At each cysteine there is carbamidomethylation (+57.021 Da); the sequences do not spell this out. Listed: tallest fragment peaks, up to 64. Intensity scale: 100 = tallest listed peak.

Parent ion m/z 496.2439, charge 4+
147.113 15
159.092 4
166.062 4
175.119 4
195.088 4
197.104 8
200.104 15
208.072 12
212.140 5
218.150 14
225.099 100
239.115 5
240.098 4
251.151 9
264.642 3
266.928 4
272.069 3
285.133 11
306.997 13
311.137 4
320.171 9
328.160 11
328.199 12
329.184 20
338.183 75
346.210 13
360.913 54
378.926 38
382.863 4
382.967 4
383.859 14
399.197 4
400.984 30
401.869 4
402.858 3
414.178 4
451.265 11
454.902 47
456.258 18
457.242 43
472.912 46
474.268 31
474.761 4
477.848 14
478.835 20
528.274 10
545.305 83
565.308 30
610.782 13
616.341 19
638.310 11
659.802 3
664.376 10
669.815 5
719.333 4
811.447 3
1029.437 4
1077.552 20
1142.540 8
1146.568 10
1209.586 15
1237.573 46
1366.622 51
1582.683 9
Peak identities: y1 +K (147.113), y2 +A (218.150), y3 +Q (346.210), y4 +Q (474.268), y5 +A (545.305), y6 +A (616.341), y11++ (659.802), b2 +SH (225.099), b3 +L (338.183), b4 +L (451.265), b5 +N (565.308), b6 +V (664.376), b7 +F (811.447), b8++ +H (474.761), b9 +E (1077.552), b10 +C (1237.573), b11 +E (1366.622), b12++ +A (719.333), y3-H2O (328.199), y3-NH3 (329.184), y4-H2O (456.258), y4-NH3 (457.242), y5-NH3 (528.274), y5-NH3++ (264.642), b3-H2O (320.171), b10-NH3++ (610.782), a2 (197.104), a10 (1209.586), internal-AQ (200.104), internal-HL (251.151), internal-FH (285.133), internal-AQQ (328.160), internal-AAQQ (399.197), internal-FHE (414.178)
Candidate peptides:
- SHLLNVFHECEAAQQAK | very strong
PTMs: only the fixed ones
Precursor mass error: -0.6 ppm
Bond coverage: 15 of 16
From protein: Haloacid dehalogenase (BJF96_g3268, A0A2J8DWF8)
Residues: 43-59
Neutral mass: 1980.946 Da
Order not shown by the fragments: S1-H2

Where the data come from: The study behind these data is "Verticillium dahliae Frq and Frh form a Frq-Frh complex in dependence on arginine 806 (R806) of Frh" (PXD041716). Biological source: Verticillium dahliae JR2. Recorded for this sample: strain: JR2; material: mycelium; medium: simulated xylem medium; time: 2 days; extract: GFP pull-down eluate. The proteins underwent trypsin digestion. The peptides were measured on Q Exactive HF. Peaks come from MaxQuant's processed lists, in which most multiply charged fragments are given as 1+.